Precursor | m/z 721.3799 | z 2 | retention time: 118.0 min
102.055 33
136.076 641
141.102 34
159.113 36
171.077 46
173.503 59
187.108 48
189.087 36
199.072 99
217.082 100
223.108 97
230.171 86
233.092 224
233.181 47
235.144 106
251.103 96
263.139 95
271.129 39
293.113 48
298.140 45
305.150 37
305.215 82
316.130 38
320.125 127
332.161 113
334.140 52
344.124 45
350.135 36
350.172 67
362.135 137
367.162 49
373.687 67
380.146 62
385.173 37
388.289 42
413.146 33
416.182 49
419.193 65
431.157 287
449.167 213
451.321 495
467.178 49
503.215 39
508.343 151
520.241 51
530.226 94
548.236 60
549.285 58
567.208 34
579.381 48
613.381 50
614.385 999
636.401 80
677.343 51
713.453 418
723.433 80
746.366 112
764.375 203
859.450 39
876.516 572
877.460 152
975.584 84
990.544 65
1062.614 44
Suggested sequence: ESYSVYVYK[TMTpro], 99%
Mods: a TMTpro tag on K9; Formula: C62[13C]7H101N11[15N]2O20; Calculated monoisotopic mass: 1440.7461 Da; Precursor error: -0.6 ppm; Intensity explained: 65%; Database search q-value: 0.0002; Measured neutral mass: 1440.745 Da; Residues whose order the peaks leave open: E1-S2
Interpreted peaks:
mz,ion
614.385,y2
136.076,imm(Y)
876.516,y4
451.321,y1
713.453,y3
233.092,internal SY-H2O
449.167,b4-H2O
362.135,b3-H2O
332.161,internal YSV-H2O
235.144,internal VY-CO
217.082,b2
199.072,b2-H2O
223.108,internal SY-CO
251.103,internal SY
263.139,internal VY
975.584,y5
305.215,whole tag
350.172,internal YSV
380.146,b3
548.236,b5-H2O
467.178,b4
187.108,internal SV
1062.614,y6
189.087,a2
159.113,internal SV-CO
102.055,a1

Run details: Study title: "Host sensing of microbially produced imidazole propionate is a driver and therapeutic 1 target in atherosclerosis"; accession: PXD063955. In terms of species, the sample is from Mus musculus. Digested with trypsin. Tandem mass spectra were obtained on Orbitrap Fusion by means of HCD fragmentation.